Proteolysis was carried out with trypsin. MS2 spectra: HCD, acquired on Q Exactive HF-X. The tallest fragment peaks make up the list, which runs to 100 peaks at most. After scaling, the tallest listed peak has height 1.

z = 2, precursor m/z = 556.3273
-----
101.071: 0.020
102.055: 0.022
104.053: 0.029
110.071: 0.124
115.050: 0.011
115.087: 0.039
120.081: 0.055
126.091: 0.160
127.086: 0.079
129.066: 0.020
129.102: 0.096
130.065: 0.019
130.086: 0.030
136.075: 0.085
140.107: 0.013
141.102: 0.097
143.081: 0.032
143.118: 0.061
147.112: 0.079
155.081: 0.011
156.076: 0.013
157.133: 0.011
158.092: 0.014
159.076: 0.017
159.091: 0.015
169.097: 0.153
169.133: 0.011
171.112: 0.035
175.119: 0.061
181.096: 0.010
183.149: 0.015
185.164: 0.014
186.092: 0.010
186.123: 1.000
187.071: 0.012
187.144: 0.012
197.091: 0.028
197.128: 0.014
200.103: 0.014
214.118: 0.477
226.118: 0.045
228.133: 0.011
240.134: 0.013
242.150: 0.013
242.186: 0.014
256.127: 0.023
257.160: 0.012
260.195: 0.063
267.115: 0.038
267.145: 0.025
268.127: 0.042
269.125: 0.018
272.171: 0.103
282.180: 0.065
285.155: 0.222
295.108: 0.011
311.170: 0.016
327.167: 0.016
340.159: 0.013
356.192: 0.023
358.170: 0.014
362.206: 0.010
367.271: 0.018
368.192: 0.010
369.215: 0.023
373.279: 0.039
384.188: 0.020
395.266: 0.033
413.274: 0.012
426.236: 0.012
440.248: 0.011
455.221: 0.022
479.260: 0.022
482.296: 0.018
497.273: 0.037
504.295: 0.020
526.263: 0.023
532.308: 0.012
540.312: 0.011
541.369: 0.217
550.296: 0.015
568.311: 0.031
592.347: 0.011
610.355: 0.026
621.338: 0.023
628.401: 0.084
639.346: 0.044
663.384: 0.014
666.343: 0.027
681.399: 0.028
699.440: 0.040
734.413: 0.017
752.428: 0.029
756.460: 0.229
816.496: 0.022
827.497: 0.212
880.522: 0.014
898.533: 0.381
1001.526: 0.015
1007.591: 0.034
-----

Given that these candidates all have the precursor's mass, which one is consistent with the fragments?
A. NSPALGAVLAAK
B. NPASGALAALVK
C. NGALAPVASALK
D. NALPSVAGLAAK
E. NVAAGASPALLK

Choice E (NVAAGASPALLK). How many b and y ions does each candidate match? 1 for A, 1 for B, 4 for C, 1 for D and 12 for E.

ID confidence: 0.99
Peak labels: 186.123 = a(2), 214.118 = b(2), 898.533 = y(10), 756.460 = y(8), 285.155 = b(3), 541.369 = y(5), 827.497 = y(9), 169.097 = internal PA, 141.102 = internal PA-CO, 129.102 = y(1)-H2O, 628.401 = y(6), 147.112 = y(1), 282.180 = internal PAL, 260.195 = y(2), 143.118 = internal VA-CO, 268.127 = b(3)-NH3, 699.440 = y(7), 373.279 = y(3), 115.087 = internal AA-CO, 171.112 = internal VA, 395.266 = internal PALL, 143.081 = internal AA, 130.086 = y(1)-NH3, 197.091 = b(2)-NH3, 267.145 = b(3)-H2O, 369.215 = internal SPAL, 256.127 = internal ASP, 356.192 = b(4), 129.066 = internal AG, 101.071 = internal AG-CO, 159.076 = internal AS, 327.167 = internal ASPA, 200.103 = internal AAG, 880.522 = y(10)-H2O, 242.186 = y(2)-H2O, 242.150 = internal VAA, 257.160 = a(3)